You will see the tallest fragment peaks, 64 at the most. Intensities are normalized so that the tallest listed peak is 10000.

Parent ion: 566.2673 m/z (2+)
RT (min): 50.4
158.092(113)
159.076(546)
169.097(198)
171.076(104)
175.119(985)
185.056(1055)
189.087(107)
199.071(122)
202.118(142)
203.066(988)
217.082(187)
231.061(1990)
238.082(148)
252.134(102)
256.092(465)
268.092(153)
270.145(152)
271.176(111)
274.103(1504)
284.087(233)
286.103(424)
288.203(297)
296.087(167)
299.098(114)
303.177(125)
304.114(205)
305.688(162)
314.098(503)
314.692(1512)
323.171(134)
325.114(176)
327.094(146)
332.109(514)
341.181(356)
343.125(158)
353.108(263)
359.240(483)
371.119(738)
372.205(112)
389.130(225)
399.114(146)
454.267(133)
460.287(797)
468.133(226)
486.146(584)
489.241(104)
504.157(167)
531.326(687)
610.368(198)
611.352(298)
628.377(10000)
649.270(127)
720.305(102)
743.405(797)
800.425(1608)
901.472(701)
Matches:
  DDTGDPATAIR, 99%
Molecular formula: C45H74N14O20 | Error: -0.3 ppm | Bond coverage: 9 of 10 | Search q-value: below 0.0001 | Protein's organism: Ruegeria pomeroyi | Observed mass: 1130.520 Da | Order taken from the database: none
What each peak is:
mz,ion
158.092,y1-NH3
159.076,int TG
169.097,int PA
175.119,y1
189.087,int DT-CO
199.071,int DT-H2O
203.066,a2
217.082,int DT
231.061,b2
252.134,int PAT-H2O
256.092,int DTG-H2O
270.145,int PAT
271.176,y2-NH3
274.103,int DTG
288.203,y2
304.114,a3
305.688,y6-H2O(2+)
314.098,b3-H2O
314.692,y6(2+)
332.109,b3
341.181,int PATA
359.240,y3
371.119,b4-H2O
372.205,y7(2+)
389.130,b4
454.267,int PATAI
460.287,y4
486.146,b5-H2O
504.157,b5
531.326,y5
610.368,y6-H2O
611.352,y6-NH3
628.377,y6
743.405,y7
800.425,y8
901.472,y9

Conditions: The study's record names Alteromonas macleodii and Ruegeria pomeroyi DSS-3. Digestion: trypsin. Acquisition instrument: Orbitrap Fusion.